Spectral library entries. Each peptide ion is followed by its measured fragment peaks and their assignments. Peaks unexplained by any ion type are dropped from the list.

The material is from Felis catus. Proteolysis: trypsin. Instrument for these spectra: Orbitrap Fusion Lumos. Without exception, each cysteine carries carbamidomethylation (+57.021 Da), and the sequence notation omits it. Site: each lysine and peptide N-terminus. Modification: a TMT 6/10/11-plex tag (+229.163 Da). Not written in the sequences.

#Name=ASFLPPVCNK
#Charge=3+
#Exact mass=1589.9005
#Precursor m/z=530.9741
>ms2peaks
648.392 (9999)(b4) 535.308 (5707)(b3) 650.350 (5493)(y3) 472.266 (3435)(y6++) 846.471 (2768)(y5) 376.276 (1866)(y1) 230.170 (1820)(cleaved tag) 490.319 (1809)(y2)
749.418 (1372)(y4) 507.314 (1310)(a3) 620.398 (1301)(a4) 388.240 (1210)(b2) 423.740 (1003)(y5++) 169.133 (478)(PV-CO internal) 325.679 (471)(y3++) 294.181 (393)(PPV internal)
301.207 (387)(b1) 517.298 (376)(b3-H2O) 943.521 (374)(y6) 120.081 (366)(immonium F) 133.043 (327)(immonium C(cam)) 941.565 (275)(b7) 473.292 (269)(y2-NH3) 633.320 (224)(y3-NH3)
197.128 (176)(PV internal) 195.112 (175)(PP internal) 454.212 (163)(PPVC internal)
Estimated confidence: near certain

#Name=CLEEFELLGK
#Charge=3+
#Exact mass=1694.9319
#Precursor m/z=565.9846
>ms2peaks
433.297 (9999)(y2) 1037.481 (6918)(b6) 546.381 (6425)(y3) 230.170 (5703)(cleaved tag) 761.370 (5258)(b4) 376.276 (5205)(y1) 120.081 (4277)(immonium F) 908.437 (2600)(b5)
659.467 (1872)(y4) 632.330 (1503)(b3) 277.118 (1115)(EF internal) 503.286 (925)(b2) 102.055 (918)(immonium E)
Estimated confidence: near certain

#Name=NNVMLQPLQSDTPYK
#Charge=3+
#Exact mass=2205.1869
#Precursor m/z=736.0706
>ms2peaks
929.506 (9999)(b6) 636.391 (9318)(y3) 688.364 (8739)(b4) 801.448 (5391)(b5) 557.324 (5335)(b3) 376.275 (3313)(y1) 939.497 (3284)(y6) 458.256 (2090)(b2)
230.170 (1993)(cleaved tag) 183.149 (1887)(PL-CO internal) 339.202 (1796)(LQP internal) 539.338 (1728)(y2) 318.699 (1616)(y3++) 852.465 (1493)(y5) 901.511 (1402)(a6) 1067.553 (1358)(y7)
211.143 (1208)(PL internal) 529.328 (962)(a3) 921.485 (931)(y6-H2O) 1277.690 (879)(y9) 242.150 (860)(LQ internal) 1050.530 (832)(y7-NH3) 1139.645 (818)(b8) 101.071 (775)(immonium Q)
541.261 (636)(PLQSD internal) 104.052 (598)(immonium M) 660.371 (588)(a4) 773.451 (567)(a5) 1049.548 (539)(y7-H2O) 834.453 (409)(y5-H2O) 912.479 (348)(b6-NH3) 1259.672 (347)(y9-H2O)
304.113 (345)(SDT internal) 216.097 (308)(QS internal)
Estimated confidence: near certain

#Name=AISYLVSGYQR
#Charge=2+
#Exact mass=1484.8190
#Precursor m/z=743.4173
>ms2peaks
230.169 (9999)(cleaved tag) 1072.532 (8487)(y9) 301.205 (5743)(b1) 136.075 (4778)(immonium Y) 175.118 (4553)(y1) 777.468 (4493)(b5) 414.290 (3862)(b2) 1185.616 (3684)(y10)
822.441 (3300)(y7) 985.505 (3179)(y8) 273.211 (2956)(a1) 876.531 (2703)(b6) 664.385 (2590)(b4) 963.573 (2495)(b7) 734.407 (2461)(p-H2O++) 286.151 (2197)(y2-NH3)
101.070 (1753)(immonium Q)
Estimated confidence: near certain